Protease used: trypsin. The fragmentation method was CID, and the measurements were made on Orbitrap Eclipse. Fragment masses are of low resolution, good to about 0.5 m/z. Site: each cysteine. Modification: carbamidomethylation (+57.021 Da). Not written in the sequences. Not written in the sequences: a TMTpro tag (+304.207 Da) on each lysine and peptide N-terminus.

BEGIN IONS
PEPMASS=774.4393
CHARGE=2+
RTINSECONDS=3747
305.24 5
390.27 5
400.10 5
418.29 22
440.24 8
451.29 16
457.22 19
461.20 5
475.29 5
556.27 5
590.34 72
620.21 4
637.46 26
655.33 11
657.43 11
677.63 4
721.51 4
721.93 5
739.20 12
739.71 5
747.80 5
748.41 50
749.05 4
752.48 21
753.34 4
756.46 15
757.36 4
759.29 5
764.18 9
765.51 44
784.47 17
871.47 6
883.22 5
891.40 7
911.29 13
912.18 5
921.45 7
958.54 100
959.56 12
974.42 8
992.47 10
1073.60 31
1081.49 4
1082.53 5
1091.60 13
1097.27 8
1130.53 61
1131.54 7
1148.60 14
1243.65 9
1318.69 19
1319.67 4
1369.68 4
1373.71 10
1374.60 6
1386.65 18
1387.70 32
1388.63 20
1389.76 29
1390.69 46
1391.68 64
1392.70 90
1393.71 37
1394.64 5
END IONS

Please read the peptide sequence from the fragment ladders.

The precursor appears at m/z 774.4393 with charge 2+; its neutral mass is 1546.864 Da.

The y ladder begins at 19.018 (water plus a proton) and is read from the C-terminus:
y 400.10: +381.08 = unidentified residues
y 457.22: +57.12 = G
y 556.27: +99.05 = V
y 657.43: +101.16 = T
y 871.47: +214.04 = a gap, perhaps D + V, or L/I + T
y 958.54: +87.07 = S
y 1073.60: +115.06 = D
y 1130.53: +56.93 = G
Mass difference, last y ion to MH+: 417.34 = L/I with the terminal +304.21

Take a proton (1.007) as the start and read the b series from the N-terminus:
b1 418.29: +417.28 = L/I with the terminal +304.21
b2 475.29: +57.00 = G
b3 590.34: +115.05 = D
b 891.40: +301.06 = a gap, perhaps D + W
b 992.47: +101.07 = T
b 1091.60: +99.13 = V
b 1148.60: +57.00 = G
b 1373.71: +225.11 = a gap, perhaps P + Q
Difference between MH+ less water and the last b ion: 156.15 = R

Sequence with mass gaps: LGDS{214.04}TVG{225.11}R. I and L are not distinguished.

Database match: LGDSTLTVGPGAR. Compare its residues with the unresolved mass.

Gap 214.04 -> TL (214.132)
Gap 225.11 -> PGA (225.111)
Calculated mass 1546.864 Da; observed 1546.864 Da.

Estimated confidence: 99%
Matched peaks: a1 390.27, y4 400.10, b1 418.29, y5-NH3 440.24, y5 457.22, b2 475.29, y6 556.27, b3 590.34, y7 657.43, y8-H2O 752.48, precursor-H2O 2+ 765.51, y9 871.47, b6 891.40, y10 958.54, y10 isotope 959.56, b7 992.47, y11 1073.60, b8 1091.60, y12 1130.53, y12 isotope 1131.54, b9 1148.60, b12 1373.71, b12 isotope 1374.60